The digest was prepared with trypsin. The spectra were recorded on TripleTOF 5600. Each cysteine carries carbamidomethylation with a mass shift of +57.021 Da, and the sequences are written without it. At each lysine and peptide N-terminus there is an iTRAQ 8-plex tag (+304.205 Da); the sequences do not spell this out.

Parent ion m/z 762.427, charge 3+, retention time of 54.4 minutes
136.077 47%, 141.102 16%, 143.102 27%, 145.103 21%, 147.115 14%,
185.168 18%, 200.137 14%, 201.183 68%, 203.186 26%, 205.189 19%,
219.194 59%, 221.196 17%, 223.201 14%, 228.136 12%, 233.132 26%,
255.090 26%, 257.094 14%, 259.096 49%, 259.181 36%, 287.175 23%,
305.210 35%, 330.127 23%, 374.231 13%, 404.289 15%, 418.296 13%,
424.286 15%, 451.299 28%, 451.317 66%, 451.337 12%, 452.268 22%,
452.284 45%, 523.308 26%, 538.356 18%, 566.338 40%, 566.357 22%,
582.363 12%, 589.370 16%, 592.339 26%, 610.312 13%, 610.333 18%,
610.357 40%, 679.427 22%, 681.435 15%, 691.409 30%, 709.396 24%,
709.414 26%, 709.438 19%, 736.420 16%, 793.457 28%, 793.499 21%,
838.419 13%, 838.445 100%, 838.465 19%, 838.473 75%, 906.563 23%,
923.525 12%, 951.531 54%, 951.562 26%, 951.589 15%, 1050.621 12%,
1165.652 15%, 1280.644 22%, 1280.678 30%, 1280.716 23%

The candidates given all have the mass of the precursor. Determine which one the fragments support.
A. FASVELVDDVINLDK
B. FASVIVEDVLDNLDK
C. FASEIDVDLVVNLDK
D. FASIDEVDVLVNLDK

FASVELVDDVINLDK, candidate A.

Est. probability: 99%
Fragment matches:
y1	451.317
y2	566.338
y3	679.427
y4	793.457
y5	906.563
y12^2	838.473
b1	452.284
b3	610.357
b4	709.414
b5	838.465
b6	951.531
b7	1050.621
b8	1165.652
b9	1280.678
b3-H2O	592.339
b4-H2O	691.409
a1	424.286
a3	582.363
internal VDD	330.127